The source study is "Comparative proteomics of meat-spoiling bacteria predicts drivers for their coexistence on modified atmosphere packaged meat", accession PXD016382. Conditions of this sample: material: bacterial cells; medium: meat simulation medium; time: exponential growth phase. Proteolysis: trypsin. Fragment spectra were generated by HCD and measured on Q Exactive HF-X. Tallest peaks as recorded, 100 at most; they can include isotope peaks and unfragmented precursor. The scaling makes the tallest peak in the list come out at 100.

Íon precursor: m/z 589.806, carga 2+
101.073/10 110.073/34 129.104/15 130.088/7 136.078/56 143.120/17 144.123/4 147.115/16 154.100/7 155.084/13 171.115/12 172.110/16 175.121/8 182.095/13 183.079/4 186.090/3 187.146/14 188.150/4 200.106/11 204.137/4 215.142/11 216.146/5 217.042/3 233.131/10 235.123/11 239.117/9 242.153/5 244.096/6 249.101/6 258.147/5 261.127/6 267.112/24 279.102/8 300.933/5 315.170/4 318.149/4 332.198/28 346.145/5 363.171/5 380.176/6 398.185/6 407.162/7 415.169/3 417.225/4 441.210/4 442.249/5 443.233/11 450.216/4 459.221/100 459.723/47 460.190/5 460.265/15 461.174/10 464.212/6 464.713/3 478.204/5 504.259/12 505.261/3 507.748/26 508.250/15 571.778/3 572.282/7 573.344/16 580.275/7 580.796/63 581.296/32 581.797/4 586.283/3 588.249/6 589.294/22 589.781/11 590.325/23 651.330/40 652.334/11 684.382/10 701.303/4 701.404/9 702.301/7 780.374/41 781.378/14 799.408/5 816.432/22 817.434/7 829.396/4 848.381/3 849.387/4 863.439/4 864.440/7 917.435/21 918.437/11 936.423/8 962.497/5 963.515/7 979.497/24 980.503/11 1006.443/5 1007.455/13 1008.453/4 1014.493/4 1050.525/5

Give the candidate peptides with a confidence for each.
QAYDQIQGQK
Match probability: 90%
Not ruled out: none close

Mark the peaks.
a1 = 101.073; y1-H2O = 129.104; y1-NH3 = 130.088; Y immonium = 136.078; y1 = 147.115; a2 = 172.110; b2-H2O = 182.095; b2-NH3 = 183.079; b2 = 200.106; y2-NH3 = 258.147; y3-NH3 = 315.170; y3 = 332.198; b3-NH3 = 346.145; b3 = 363.171; int YDQ = 407.162; y4-H2O = 442.249; y4-NH3 = 443.233; b4-H2O = 460.190; b4-NH3 = 461.174; b4 = 478.204; y5 = 573.344; prec-H2O^2 = 580.796; prec-H2O^2 13C = 581.296; prec-H2O^2 13C2 = 581.797; y6-NH3 = 684.382; y6 = 701.404; y7-NH3 = 799.408; y7 = 816.432; y7 13C = 817.434; b7-H2O = 829.396; y8 = 979.497; y8 13C = 980.503
Probably co-isolated: YPHEFSGGQR, 2+, precursor 589.28. Ions: y1 = 175.121; b2 = 261.127; b3 = 398.185; y4 = 417.225; y5 = 504.259; y6 = 651.330; y7 = 780.374; y8 = 917.435; y9 = 1014.493